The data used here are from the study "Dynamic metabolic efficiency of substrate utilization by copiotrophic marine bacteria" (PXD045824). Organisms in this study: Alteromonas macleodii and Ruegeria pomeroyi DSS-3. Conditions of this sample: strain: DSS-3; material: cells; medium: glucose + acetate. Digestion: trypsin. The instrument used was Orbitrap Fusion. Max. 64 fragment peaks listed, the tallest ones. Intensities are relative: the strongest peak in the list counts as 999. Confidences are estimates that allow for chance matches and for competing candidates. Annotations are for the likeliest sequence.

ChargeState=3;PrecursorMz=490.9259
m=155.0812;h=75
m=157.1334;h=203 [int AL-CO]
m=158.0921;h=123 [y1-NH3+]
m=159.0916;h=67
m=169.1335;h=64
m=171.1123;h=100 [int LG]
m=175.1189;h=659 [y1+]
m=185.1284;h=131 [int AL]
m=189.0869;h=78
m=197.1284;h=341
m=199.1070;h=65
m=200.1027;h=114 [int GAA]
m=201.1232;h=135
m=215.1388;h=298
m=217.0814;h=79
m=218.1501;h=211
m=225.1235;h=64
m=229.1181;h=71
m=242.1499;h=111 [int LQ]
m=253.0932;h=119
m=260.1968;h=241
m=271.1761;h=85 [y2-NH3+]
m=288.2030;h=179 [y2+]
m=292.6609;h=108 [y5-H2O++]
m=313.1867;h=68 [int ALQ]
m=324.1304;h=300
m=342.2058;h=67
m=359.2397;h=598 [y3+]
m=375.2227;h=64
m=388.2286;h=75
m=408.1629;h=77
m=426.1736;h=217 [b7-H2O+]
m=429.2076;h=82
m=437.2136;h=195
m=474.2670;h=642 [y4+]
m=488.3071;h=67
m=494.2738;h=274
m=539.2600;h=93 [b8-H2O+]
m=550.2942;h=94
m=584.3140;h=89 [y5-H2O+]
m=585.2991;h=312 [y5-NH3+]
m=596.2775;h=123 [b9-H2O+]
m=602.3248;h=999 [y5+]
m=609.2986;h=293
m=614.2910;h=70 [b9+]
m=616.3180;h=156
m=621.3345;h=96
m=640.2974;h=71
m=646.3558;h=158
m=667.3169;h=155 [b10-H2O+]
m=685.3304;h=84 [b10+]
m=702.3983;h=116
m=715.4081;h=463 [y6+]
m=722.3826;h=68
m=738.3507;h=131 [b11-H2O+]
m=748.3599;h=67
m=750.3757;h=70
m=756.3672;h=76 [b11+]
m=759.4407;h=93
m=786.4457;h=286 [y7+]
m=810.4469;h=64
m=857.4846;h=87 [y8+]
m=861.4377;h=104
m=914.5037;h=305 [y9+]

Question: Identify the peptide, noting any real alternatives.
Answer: GGGGSGALGAALQDALR
Probability correct: 99%